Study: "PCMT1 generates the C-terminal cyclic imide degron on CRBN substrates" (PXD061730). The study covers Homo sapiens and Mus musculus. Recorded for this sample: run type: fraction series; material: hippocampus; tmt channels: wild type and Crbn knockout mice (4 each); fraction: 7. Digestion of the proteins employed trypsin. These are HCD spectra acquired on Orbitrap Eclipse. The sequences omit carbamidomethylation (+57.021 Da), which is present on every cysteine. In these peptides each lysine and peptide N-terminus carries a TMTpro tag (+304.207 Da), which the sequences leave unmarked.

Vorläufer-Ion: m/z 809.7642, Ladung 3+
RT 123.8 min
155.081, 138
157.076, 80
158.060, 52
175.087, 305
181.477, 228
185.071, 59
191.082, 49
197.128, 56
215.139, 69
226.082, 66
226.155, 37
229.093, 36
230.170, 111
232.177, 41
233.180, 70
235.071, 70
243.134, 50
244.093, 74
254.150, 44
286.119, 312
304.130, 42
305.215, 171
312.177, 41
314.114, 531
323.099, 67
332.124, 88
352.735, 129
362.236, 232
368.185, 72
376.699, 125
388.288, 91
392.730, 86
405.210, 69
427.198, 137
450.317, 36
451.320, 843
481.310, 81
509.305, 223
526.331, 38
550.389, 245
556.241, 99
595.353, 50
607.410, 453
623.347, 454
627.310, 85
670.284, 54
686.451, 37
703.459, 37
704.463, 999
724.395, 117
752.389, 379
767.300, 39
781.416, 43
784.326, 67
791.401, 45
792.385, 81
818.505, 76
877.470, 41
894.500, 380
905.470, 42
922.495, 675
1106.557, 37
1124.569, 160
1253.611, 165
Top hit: GFNEGLW[Oxidation]EIENNPGVK
Conf.: 0.90
Modifications: oxidation on W7
Elemental formula: C97[13C]14H169N23[15N]4O33
Monoisotopic mass: 2426.2727 Da
Precursor error: -0.8 ppm
Explained intensity: 73%
Bond coverage: 12 of 15
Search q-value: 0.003
Measured neutral mass: 2426.271 Da
Annotated peaks:
* 155.081 = PG internal
* 215.139 = EI-CO internal
* 226.082 = NE-H2O internal
* 229.093 = NN internal
* 243.134 = EI internal
* 244.093 = NE internal
* 254.150 = PGV internal
* 304.130 = W[Oxidation]E-CO internal
* 305.215 = whole tag
* 314.114 = W[Oxidation]E-H2O internal
* 332.124 = W[Oxidation]E internal
* 352.735 = y(4)++
* 362.236 = b(1)
* 451.320 = y(1)
* 481.310 = a(2)
* 509.305 = b(2)
* 550.389 = y(2)
* 595.353 = a(3)
* 607.410 = y(3)
* 623.347 = b(3)
* 686.451 = y(4)-H2O
* 704.463 = y(4)
* 724.395 = a(4)
* 752.389 = b(4)
* 791.401 = b(5)-H2O
* 792.385 = b(5)-NH3
* 818.505 = y(5)
* 894.500 = a(6)
* 905.470 = b(6)-NH3
* 922.495 = b(6)
* 1106.557 = b(7)-H2O
* 1124.569 = b(7)
* 1253.611 = b(8)